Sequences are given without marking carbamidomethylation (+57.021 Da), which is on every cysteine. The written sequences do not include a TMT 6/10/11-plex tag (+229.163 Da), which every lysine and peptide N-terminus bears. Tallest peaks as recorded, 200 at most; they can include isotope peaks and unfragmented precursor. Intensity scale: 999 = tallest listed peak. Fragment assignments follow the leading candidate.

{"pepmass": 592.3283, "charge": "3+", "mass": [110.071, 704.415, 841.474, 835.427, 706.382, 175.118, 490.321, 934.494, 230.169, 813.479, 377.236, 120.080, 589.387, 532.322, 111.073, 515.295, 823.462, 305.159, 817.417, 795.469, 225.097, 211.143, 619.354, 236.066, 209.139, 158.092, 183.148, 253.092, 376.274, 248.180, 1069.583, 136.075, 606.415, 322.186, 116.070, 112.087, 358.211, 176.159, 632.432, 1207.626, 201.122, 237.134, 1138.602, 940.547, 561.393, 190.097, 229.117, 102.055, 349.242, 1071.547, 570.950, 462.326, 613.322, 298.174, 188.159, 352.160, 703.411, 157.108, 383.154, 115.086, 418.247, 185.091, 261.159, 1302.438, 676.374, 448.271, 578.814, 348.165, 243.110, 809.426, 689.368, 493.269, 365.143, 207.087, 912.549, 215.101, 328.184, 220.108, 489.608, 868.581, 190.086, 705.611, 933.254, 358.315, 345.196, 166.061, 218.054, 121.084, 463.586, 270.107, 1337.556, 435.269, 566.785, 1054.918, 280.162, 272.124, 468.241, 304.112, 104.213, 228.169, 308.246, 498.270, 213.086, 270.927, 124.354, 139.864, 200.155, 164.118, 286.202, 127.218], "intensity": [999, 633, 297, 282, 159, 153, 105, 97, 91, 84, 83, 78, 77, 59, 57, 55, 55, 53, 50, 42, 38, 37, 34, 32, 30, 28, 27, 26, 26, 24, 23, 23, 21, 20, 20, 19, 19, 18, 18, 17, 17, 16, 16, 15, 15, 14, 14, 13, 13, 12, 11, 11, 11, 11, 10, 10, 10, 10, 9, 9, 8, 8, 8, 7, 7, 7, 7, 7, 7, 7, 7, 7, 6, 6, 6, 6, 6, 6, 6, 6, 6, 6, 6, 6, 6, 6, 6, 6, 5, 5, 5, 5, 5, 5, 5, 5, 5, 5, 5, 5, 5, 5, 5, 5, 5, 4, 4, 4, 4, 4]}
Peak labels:
| m/z | ion |
|---|---|
| 110.07 | imm. H |
| 704.42 | b(4) |
| 841.47 | b(5) |
| 835.43 | y(7) |
| 706.38 | y(6) |
| 175.12 | y(1) |
| 490.32 | b(2) |
| 934.49 | y(8) |
| 230.17 | cleaved tag |
| 813.48 | a(5) |
| 377.24 | b(1) |
| 120.08 | imm. F |
| 589.39 | b(3) |
| 532.32 | y(4) |
| 111.07 | imm. H M+1 |
| 515.30 | y(4)-NH3 |
| 823.46 | b(5)-H2O |
| 305.16 | y(2)-NH3 |
| 817.42 | y(7)-H2O |
| 225.10 | DH-CO internal |
| 211.14 | PL internal |
| 619.35 | y(5) |
| 209.14 | HV-CO internal |
| 158.09 | y(1)-NH3 |
| 183.15 | PL-CO internal |
| 253.09 | DH internal |
| 1069.58 | b(7) |
| 322.19 | y(2) |
| 112.09 | imm. R-NH3 |
| 358.21 | PLF internal |
| 201.12 | VE-CO internal |
| 237.13 | HV internal |
| 1138.60 | b(8)-H2O |
| 940.55 | b(6) |
| 561.39 | a(3) |
| 229.12 | VE internal |
| 102.06 | imm. E |
| 349.24 | a(1) |
| 1071.55 | y(9) |
| 462.33 | a(2) |
| 613.32 | b(9)-H2O++ |
| 298.17 | SPL internal |
| 352.16 | VDH internal |
| 157.11 | y(1)-H2O |
| 418.25 | y(3)-NH3 |
| 185.09 | SP internal |
| 261.16 | LF internal |
| 578.81 | b(8)++ |
| 912.55 | a(6) |
| 215.10 | VD internal |
| 328.18 | LVD internal |
| 121.08 | imm. F M+1 |
| 435.27 | y(3) |
| 280.16 | SPL-H2O internal |
| 272.12 | SSP internal |
| 304.11 | ESS internal |
Assignment: FLVDHVESSPLFR [99%]
Mods: only the fixed ones
Formula: C80[13C]4H128N19[15N]O22
Backbone bonds with an ion: 12 of 12
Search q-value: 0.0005
Protein: BTB domain-containing protein (NEMVEDRAFT_v1g237867, A7RFI8)
Protein positions: 216-228
Protein's organism: Nematostella vectensis
Neutral mass: 1773.963 Da
Order not shown by the fragments: none

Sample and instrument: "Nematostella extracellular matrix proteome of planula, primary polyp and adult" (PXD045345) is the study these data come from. Organism of origin: Nematostella vectensis. Sample details: material: decellularized mesoglea (extracellular matrix). Enzymatic digestion was performed using trypsin. Spectra from Q Exactive.